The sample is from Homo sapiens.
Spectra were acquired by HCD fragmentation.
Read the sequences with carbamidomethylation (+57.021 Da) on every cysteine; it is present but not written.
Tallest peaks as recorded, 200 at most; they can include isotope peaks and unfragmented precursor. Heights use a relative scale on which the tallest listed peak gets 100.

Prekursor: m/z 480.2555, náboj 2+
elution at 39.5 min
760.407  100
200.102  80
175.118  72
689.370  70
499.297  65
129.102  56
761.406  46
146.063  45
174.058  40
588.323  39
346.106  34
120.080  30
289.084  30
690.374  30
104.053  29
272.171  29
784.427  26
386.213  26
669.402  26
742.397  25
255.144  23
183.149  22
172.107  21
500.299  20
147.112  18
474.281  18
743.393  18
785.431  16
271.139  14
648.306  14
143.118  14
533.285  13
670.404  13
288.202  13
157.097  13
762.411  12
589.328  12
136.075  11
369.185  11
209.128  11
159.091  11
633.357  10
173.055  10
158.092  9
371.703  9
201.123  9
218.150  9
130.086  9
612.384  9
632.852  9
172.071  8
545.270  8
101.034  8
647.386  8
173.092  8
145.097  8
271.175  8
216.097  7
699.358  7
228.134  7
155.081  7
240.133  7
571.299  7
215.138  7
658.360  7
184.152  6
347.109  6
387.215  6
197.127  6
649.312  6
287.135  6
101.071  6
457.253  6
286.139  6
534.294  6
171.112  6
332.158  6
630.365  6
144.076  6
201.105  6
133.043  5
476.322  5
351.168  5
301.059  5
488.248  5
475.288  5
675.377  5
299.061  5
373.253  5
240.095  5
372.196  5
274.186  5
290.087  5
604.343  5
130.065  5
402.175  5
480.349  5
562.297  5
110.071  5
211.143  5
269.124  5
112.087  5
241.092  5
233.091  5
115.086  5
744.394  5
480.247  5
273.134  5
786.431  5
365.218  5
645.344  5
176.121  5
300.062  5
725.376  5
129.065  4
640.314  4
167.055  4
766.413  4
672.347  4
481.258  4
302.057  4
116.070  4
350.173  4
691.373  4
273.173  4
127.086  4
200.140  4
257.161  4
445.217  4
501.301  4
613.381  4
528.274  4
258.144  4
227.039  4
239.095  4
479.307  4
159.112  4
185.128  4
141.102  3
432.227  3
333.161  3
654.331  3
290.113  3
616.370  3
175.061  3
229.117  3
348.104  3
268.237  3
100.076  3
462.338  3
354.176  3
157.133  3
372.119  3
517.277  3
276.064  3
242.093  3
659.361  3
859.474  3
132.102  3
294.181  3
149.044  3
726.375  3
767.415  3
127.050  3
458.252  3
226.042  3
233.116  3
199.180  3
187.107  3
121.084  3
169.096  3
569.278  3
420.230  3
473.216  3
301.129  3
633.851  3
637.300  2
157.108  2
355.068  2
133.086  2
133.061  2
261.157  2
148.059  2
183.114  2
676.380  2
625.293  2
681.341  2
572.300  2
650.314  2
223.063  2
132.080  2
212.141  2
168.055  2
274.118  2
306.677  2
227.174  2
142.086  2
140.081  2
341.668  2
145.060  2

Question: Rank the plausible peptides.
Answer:
* [+43.0058]-GVATNWLR 99%

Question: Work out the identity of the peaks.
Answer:
175.118 → y1
288.202 → y2
474.281 → y3
588.323 → y4
689.370 → y5
760.407 → y6
859.474 → y7
101.034 → b1
200.102 → b2
271.139 → b3
157.108 → y1-H2O
158.092 → y1-NH3
271.175 → y2-NH3
457.253 → y3-NH3
571.299 → y4-NH3
672.347 → y5-NH3
742.397 → y6-H2O
371.703 → y6-H2O^2
372.196 → y6-NH3^2
354.176 → b4-H2O
172.107 → a2
269.124 → ATN-H2O internal
287.135 → ATN internal
402.175 → TNW internal
473.216 → ATNW internal
112.087 → immonium R-NH3
159.091 → immonium W
176.121 → y1+i
201.105 → b2+i
458.252 → y3-NH3+i
475.288 → y3+i
572.300 → y4-NH3+i
589.328 → y4+i
690.374 → y5+i
691.373 → y5+2i
761.406 → y6+i
762.411 → y6+2i

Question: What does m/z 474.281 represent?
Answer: m/z 474.281 is identified as y3, representing the last 3 residues (WLR), charge 1+.